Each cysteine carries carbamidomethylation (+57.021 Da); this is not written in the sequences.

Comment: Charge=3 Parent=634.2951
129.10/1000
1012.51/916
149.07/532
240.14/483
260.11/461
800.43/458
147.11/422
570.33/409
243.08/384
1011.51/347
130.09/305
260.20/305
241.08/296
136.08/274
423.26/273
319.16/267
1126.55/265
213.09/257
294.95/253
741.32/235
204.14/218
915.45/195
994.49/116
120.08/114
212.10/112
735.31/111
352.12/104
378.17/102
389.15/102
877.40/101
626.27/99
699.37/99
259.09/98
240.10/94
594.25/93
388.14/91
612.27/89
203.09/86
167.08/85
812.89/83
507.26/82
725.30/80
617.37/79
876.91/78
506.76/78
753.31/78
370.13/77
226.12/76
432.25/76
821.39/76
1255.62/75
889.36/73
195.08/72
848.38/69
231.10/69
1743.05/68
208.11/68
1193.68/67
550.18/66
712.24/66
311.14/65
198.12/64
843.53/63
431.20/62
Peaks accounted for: 147.11 y1 +K; 260.20 y2 +L; 423.26 y3 +Y; 570.33 y4 +F; 699.37 y5 +E; 800.43 y6 +T; 915.45 y7 +N[Deamidated]; 1012.51 y8 +P; 1126.55 y9 +N; 821.39 y13²⁺; 260.11 b2 +MQ; 389.15 b3 +E; 129.10 y1-H2O; 130.09 y1-NH3; 994.49 y8-H2O; 876.91 y14-NH3²⁺; 243.08 b2-NH3; 212.10 int NP; 213.09 int PN[Deamidated]; 231.10 int TE; 241.08 int EE-H2O; 259.09 int EE; 311.14 int FY; 370.13 int EEE-H2O; 378.17 int TEF; 388.14 int EEE; 753.31 int PN[Deamidated]TEFY; 120.08 Imm-F; 136.08 Imm-Y
Putative peptide: MQEEEKNPN[Deamidated]TEFYLK [99%]
Theoretical neutral mass: 1899.8560 Da | Precursor mass error: +3.9 ppm | Bond coverage: 11 of 14 | Precursor neutral mass: 1899.863 Da

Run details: The material is from Homo sapiens. Proteins were digested with trypsin. Dissociation method: HCD.